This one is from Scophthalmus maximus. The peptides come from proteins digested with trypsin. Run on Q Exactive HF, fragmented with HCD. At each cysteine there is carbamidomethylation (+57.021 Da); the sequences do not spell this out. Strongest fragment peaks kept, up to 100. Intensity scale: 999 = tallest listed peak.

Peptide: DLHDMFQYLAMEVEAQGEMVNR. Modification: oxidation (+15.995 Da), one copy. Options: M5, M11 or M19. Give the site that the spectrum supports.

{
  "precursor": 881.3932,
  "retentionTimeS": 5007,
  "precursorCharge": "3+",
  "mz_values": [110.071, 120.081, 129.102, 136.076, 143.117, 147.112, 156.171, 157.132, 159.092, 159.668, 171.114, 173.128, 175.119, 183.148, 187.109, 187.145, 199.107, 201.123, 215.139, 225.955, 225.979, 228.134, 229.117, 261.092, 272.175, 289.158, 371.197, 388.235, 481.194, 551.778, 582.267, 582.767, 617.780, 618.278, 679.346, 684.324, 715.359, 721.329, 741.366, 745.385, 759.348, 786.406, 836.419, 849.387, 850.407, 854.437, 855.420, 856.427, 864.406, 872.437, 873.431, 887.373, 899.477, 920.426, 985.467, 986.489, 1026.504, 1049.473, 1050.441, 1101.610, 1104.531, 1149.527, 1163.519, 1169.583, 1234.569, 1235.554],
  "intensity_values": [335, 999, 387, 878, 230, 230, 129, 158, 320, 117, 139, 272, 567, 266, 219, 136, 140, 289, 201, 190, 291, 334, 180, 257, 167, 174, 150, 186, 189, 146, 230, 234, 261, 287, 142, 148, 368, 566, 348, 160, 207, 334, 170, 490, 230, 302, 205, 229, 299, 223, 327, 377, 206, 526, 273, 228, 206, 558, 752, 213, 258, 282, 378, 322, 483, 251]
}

The modification sits at M19, so the peptide is DLHDMFQYLAMEVEAQGEM[Oxidation]VNR. Placement on M19 fits y6 at 721.329, y8 at 920.426 and y9 at 1049.473; placement on M11 does not. Judged by y6 at 721.329, y9 at 1049.473 and b8 at 1050.441, the fit is to M19 and not to M5.

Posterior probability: 0.99
What each peak is:
| m/z | ion |
|---|---|
| 175.12 | y1 |
| 289.16 | y2 |
| 388.24 | y3 |
| 721.33 | y6 |
| 849.39 | y7 |
| 920.43 | y8 |
| 1049.47 | y9 |
| 229.12 | b2 |
| 887.37 | b7 |
| 1050.44 | b8 |
| 1163.52 | b9 |
| 582.27 | b9++ |
| 1234.57 | b10 |
| 617.78 | b10++ |
| 371.20 | y3-NH3 |
| 856.43 | y8-CH4SO |
| 985.47 | y9-CH4SO |
| 201.12 | a2 |
| 261.09 | int ME |
| 110.07 | imm. H |
| 120.08 | imm. F |
| 136.08 | imm. Y |
| 582.77 | b9++ iso1 |
| 618.28 | b10++ iso1 |